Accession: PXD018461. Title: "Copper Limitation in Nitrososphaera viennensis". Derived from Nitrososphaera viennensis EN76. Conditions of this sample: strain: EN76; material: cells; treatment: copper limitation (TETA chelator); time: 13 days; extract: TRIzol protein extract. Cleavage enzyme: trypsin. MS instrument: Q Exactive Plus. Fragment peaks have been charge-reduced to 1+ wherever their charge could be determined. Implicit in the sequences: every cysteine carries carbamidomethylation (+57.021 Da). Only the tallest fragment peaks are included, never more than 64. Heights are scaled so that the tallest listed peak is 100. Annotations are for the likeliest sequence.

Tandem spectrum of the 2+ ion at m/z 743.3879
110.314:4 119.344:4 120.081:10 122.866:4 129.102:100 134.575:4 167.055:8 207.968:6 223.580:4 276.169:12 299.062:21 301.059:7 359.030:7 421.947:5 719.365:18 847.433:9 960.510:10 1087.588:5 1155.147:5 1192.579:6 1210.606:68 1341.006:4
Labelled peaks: {"imm(F)": 120.081, "b2": 276.169, "y7": 719.365, "y8": 847.433, "y9": 960.510, "y11-H2O": 1192.579, "y11": 1210.606}
Interpretation: FKSYIQEATGVSR
Estimated probability: 0.90
Mods: none; Monoisotopic mass: 1484.7623 Da; Mass error: -0.7 ppm; Bonds covered: 4 of 12; Precursor neutral mass: 1484.761 Da; Residues the ladder does not order: F1-K2, S3-Y4, E7-R13